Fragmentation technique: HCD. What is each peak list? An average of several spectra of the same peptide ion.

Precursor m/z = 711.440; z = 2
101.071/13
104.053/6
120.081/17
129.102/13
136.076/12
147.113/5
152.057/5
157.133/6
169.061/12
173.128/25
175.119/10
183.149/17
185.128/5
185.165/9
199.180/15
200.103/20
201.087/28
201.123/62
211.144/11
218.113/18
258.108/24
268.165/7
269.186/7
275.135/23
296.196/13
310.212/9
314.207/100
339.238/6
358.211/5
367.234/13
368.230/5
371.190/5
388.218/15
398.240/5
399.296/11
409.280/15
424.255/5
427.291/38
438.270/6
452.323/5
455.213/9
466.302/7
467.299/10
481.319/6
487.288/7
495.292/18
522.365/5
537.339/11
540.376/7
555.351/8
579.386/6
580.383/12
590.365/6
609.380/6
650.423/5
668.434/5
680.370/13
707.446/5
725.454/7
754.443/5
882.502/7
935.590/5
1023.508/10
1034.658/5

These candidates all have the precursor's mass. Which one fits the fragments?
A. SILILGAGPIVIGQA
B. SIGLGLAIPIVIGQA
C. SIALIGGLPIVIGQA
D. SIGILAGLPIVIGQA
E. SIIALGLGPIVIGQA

SILILGAGPIVIGQA, candidate A. In terms of matched b and y ions, the counts are 14 for A, 8 for B, 9 for C, 9 for D and 12 for E.

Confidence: 0.99
Explained peaks:
mz,ion
101.071,immonium Q
173.128,a(2)
183.149,int. PI-28
200.103,y(2)-18
201.087,y(2)-17
201.123,b(2)
211.144,int. PI
218.113,y(2)
258.108,y(3)-17
268.165,int. GPI
275.135,y(3)
296.196,b(3)-18
310.212,int. PIV
314.207,b(3)
367.234,int. GPIV
371.190,y(4)-17
388.218,y(4)
398.240,int. VIGQ
399.296,a(4)
409.280,b(4)-18
427.291,b(4)
487.288,y(5)
522.365,b(5)-18
540.376,b(5)
579.386,b(6)-18
650.423,b(7)-18
668.434,b(7)
707.446,b(8)-18
725.454,b(8)
754.443,y(8)
882.502,y(10)
935.590,b(10)
1034.658,b(11)